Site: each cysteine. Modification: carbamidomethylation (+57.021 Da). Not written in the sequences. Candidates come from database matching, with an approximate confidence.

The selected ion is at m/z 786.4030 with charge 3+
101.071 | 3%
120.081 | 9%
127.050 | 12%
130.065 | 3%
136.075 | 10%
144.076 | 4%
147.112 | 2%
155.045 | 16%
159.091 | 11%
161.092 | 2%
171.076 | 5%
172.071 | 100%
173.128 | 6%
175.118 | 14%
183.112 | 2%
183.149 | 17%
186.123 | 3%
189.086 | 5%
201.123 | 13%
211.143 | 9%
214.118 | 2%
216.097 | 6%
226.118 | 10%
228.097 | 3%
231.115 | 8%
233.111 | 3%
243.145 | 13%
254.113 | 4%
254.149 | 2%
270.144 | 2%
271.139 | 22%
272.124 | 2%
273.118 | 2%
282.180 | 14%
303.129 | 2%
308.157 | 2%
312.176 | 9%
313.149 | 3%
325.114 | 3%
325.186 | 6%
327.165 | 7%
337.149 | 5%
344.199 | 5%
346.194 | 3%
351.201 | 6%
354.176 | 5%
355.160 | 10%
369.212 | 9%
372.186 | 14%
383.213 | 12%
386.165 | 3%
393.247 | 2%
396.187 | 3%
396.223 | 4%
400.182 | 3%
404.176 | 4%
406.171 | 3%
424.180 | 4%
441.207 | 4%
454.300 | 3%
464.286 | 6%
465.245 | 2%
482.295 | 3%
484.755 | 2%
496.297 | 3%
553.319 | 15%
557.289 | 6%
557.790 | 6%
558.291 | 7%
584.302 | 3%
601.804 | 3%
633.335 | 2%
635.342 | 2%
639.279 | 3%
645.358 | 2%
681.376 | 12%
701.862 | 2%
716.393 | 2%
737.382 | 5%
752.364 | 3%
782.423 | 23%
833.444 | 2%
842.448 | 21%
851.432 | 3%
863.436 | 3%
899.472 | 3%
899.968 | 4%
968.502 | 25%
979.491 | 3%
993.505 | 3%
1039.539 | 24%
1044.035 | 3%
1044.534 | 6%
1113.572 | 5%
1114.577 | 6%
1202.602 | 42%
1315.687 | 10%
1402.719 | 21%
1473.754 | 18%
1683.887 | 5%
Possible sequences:
  GNVTSTNPIASIYAWTQGLAHR (confidence 99%)
Modified residues: none | Theoretical neutral mass: 2356.1924 Da | Precursor mass error: -2.2 ppm | Intensity explained: 79% | Bonds covered: 18 of 21 | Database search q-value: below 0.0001 | Observed mass: 2356.187 Da
Annotation: 172.071 b2, 1202.602 y10, 968.502 y8, 1039.539 y9, 782.423 y7, 271.139 b3, 842.448 y15 2+, 1402.719 y12, 1473.754 y13, 183.149 internal PI-CO, 155.045 b2-NH3, 553.319 y5, 282.180 internal PIA, 175.118 y1, 372.186 b4, 243.145 a3, 201.123 internal VT, 681.376 y6, 383.213 y3, 159.091 imm W, 136.075 imm Y, 355.160 b4-NH3, 1315.687 y11, 369.212 internal PIAS, 211.143 internal PI, 312.176 y2, 325.186 internal NPI, 216.097 internal TN, 173.128 internal VT-CO, 1044.534 y19 2+ isotope, 354.176 b4-H2O, 737.382 y13 2+, 189.086 internal TS, 1683.887 y15, 171.076 internal TS-H2O, 396.223 internal NPIA, 441.207 b5-H2O, 254.113 b3-NH3, 144.076 a2, 404.176 internal TSTN, 899.968 y16 2+ isotope, 496.297 y4, 993.505 y18 2+, 101.071 imm Q, 482.295 internal PIASI, 1044.035 y19 2+, 313.149 internal TNP, 601.804 y10 2+, 186.123 internal NV-CO, 899.472 y16 2+, 400.182 internal STNP, 645.358 internal PIASIY, 833.444 y15-H2O 2+, 701.862 y12 2+, 303.129 internal STN, 183.112 internal VT-H2O, 214.118 internal NV, 161.092 internal TS-CO, 484.755 y8 2+

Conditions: The sample comes from Actinia fragacea. Recorded for this sample: material: nematocysts; extract: SDT buffer protein extract, trypsin digest. Digestion protease: trypsin. Instrument of acquisition: Q Exactive HF.